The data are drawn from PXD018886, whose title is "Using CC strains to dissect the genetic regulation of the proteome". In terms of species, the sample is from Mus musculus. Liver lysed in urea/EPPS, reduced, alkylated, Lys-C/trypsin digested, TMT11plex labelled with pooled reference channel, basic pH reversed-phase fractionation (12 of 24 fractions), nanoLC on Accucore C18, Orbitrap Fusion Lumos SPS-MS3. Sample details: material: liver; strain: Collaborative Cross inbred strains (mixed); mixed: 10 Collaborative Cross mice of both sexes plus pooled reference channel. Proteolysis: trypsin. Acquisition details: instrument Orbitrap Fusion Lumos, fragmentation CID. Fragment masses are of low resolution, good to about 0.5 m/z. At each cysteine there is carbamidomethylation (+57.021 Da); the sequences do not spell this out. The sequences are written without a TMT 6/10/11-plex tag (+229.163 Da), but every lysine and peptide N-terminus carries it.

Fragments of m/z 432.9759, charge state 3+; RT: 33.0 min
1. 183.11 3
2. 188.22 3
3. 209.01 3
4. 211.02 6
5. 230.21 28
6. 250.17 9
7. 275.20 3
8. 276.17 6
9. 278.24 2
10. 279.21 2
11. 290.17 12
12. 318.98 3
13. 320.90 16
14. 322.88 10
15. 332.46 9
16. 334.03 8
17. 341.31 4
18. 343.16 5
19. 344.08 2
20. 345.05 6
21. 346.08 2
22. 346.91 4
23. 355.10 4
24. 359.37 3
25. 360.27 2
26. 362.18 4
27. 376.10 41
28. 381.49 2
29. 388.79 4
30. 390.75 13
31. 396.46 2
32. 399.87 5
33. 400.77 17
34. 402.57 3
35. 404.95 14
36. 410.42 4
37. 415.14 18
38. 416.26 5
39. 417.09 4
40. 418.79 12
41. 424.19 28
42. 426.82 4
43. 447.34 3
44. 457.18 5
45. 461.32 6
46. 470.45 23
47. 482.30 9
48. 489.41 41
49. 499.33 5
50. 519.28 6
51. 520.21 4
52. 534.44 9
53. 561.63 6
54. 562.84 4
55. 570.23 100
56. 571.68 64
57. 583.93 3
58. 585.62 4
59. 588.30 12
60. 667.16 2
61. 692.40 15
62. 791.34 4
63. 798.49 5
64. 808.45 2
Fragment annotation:
mz,ion
376.10,y1
489.41,y2
588.30,y3
798.49,y5
399.87,y5^2
343.16,b1
499.33,b2
250.17,b2^2
808.45,b5
404.95,b5^2
570.23,y3-H2O
482.30,b2-NH3
692.40,b4-NH3
Interpretation: LRPLVIK
Probability: 98%
PTMs: only the fixed ones
Elemental formula: C56[13C]8H115N13[15N]2O12
Precursor mass error: -0.0 ppm
Intensity explained: 39%
Cleavages seen: 5 of 6
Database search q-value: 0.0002
Measured neutral mass: 1295.906 Da
Residues the ladder does not order: P3-L4